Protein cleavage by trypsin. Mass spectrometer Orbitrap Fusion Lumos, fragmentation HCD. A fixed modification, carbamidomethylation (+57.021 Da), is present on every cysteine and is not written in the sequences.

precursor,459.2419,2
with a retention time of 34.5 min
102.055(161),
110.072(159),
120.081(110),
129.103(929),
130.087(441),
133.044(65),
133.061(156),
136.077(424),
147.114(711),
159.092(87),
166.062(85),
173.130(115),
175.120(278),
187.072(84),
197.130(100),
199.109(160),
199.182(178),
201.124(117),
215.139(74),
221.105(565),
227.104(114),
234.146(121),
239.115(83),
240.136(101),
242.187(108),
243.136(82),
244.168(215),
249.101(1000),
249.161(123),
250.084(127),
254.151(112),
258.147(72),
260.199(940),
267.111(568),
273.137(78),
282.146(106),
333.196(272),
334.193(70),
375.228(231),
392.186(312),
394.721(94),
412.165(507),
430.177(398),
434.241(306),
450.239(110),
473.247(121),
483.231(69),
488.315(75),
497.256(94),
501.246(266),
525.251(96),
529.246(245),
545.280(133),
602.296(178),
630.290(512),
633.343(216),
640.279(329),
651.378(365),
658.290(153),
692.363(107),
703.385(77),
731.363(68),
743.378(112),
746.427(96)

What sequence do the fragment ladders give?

Taking the precursor at m/z 459.2419 with its charge of 2+, we get a neutral mass of 916.469 Da.

y series, read from the C-terminus, beginning at water plus a proton (19.018):
y1 147.114: +128.096 = K
y2 260.199: +113.085 = L/I
y3 375.228: +115.029 = D
y4 488.315: +113.087 = L/I
y5 651.378: +163.063 = Y
End of the y ladder to MH+: 266.10 = a gap that fits E + H (order open)

b series read N-terminus first; origin at a proton (1.007):
b2 267.111: +266.104 = a gap that fits E + H (order open)
b3 430.177: +163.066 = Y
b5 658.290: +228.113 = a gap that fits D + L/I, or E + V, or M + P (order open)
The whole peptide (MH+ - H2O) lies 241.18 above the last b ion, matching a gap that fits K + L/I (order open)

These singly charged ions give only part of the sequence: [gap 266.104]YLDLK. Each L may be isoleucine.

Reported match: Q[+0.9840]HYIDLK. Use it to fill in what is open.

266.104 Da is Q[+0.9840]H, whose residues add up to 266.102.
Total: 916.465 Da calculated, 916.469 Da from the precursor.

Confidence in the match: 0.99
Peak identities: a1 102.06 | imm H 110.07 | y1-18 129.10 | y1-17 130.09 | imm Y 136.08 | y1 147.11 | a2 239.12 | y2-18 242.19 | b2-18 249.10 | b2-17 250.08 | y2 260.20 | b2 267.11 | y3 375.23 | int(YID) 392.19 | y6(2+) 394.72 | b3-18 412.17 | b3 430.18 | p-18(2+) 450.24 | y4 488.32 | b4-18 525.25 | int(HYID) 529.25 | a5 630.29 | b5-18 640.28 | y5 651.38 | b5 658.29